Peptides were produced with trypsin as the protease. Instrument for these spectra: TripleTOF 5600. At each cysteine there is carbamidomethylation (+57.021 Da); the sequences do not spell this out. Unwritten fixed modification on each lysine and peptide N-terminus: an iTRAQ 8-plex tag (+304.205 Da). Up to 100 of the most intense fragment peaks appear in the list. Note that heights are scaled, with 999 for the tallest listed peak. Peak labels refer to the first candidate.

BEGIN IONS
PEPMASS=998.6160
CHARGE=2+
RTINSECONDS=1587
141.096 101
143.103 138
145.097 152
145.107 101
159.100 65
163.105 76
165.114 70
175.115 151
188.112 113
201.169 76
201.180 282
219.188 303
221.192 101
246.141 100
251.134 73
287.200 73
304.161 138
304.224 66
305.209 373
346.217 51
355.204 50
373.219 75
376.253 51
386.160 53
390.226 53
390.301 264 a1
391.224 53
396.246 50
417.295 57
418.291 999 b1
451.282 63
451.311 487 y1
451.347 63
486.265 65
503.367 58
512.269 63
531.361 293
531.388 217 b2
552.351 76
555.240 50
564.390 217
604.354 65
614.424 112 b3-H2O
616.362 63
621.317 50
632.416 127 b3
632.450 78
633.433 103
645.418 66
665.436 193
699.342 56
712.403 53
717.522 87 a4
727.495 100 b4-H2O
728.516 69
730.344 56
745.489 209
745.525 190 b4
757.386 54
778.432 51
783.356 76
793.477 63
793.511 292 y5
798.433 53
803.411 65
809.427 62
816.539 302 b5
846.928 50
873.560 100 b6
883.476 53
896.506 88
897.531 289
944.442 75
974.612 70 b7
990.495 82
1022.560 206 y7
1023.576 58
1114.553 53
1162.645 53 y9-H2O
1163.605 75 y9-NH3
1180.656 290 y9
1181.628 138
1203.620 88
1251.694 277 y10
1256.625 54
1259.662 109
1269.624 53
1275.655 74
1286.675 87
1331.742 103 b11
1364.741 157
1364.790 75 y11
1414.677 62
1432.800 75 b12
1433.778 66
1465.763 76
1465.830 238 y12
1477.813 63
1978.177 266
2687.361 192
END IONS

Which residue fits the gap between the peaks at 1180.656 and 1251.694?
The gap comes to 71.038. The residue that fits is alanine (A), residue mass 71.037.

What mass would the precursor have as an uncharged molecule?
1995.217 Da, where the mass equals 2 times (m/z − 1.00728).

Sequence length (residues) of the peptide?
Its length is 14 residues.

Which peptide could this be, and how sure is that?
IITLAGTNDGATLK
Conf.: almost certain, 99%
Other candidates: none

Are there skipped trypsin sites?
No missed cleavages.

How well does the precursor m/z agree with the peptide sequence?
By calculation the m/z is 998.5986, which means an error of +17.5 ppm.

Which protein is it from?
Uncharacterized protein (Ahy_B10g100589, A0A444WXB8), residues 57 to 70; number of other genes with the same peptide: 1.